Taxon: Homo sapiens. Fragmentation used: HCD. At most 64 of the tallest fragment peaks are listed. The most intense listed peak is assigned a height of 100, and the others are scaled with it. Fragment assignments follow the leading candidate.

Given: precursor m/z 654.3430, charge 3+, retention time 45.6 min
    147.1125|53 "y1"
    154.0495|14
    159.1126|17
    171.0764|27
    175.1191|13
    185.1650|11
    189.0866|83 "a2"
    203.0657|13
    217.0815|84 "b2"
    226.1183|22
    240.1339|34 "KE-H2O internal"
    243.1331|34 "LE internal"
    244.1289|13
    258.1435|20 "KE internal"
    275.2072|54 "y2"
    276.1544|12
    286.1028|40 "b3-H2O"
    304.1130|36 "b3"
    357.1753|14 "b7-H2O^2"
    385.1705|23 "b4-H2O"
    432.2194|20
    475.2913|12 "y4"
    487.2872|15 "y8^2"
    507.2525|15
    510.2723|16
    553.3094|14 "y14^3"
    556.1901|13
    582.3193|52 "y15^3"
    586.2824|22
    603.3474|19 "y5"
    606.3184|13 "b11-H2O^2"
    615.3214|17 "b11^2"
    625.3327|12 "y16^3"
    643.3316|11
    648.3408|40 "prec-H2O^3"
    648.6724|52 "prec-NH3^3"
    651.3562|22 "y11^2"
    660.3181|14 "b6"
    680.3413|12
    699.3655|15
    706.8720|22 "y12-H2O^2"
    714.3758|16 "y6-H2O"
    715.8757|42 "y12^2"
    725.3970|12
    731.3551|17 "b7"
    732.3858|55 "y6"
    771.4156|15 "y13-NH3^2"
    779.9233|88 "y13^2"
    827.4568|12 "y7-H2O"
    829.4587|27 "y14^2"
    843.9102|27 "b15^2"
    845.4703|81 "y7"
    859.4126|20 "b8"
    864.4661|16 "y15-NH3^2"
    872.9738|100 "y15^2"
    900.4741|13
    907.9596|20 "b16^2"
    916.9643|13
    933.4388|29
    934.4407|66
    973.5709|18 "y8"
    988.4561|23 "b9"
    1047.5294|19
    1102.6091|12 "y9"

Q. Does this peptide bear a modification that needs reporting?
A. No.

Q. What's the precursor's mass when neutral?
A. By the relation M = (m/z − 1.00728) × 3, M is 1960.007 Da.

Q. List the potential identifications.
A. SESVKEAQEKLEQAEKK (99%)